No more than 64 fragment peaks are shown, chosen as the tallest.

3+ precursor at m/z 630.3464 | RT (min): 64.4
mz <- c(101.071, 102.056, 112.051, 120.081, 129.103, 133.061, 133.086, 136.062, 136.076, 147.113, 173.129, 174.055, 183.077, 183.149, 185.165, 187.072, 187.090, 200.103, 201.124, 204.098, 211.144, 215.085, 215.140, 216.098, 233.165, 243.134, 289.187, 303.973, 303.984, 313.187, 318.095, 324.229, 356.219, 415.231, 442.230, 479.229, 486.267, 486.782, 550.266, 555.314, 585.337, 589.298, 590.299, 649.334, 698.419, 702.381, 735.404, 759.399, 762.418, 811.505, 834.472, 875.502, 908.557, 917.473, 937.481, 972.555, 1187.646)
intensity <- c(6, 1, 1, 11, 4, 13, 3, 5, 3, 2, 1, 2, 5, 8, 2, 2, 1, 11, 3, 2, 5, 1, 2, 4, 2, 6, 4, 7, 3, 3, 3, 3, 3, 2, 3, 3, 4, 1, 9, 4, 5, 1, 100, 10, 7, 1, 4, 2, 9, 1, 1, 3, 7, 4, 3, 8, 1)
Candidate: AQLELFSQPLLVANAM[+15.9949]K (near certain, 99%)
Modifications: oxidation on M16 | Formula: C85H141N21O25S | Precursor mass error: +2.4 ppm | Explained intensity: 40% | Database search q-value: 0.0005 | From protein: Hyccin 2 (Hycc2, Q8C729) | Location: 267-283 | Neutral mass: 1888.017 Da
Matched peaks: 120.081: immonium F | 200.103: b2 | 649.334: y6 | 762.418: y7 | 550.266: y5 | 972.555: y9 | 908.557: y9-CH4SO | 698.419: y7-CH4SO | 101.071: immonium Q | 585.337: y6-CH4SO | 183.077: b2-NH3 | 555.314: b5 | 486.267: y5-CH4SO | 129.103: y1-H2O | 917.473: b8 | 324.229: PLL internal | 313.187: b3 | 442.230: b4 | 875.502: y8 | 479.229: y4 | 356.219: LEL internal | 415.231: y4-CH4SO | 147.113: y1 | 702.381: b6 | 486.782: y9 2+ | 1187.646: y11 | 102.056: immonium E | 811.505: y8-CH4SO

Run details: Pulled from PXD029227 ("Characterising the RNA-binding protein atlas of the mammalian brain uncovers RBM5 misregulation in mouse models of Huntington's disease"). Organism(s): Mus musculus. The sample: material: brain hemisphere dissociated cells; genotype: wild type (R6/2 littermate); treatment: not cross-linked; extract: oligo(dT) pull-down of RNA-bound peptides; method: Q Exactive HF, C18 nanoLC, DDA. Cleaved with trypsin. Fragmentation | HCD.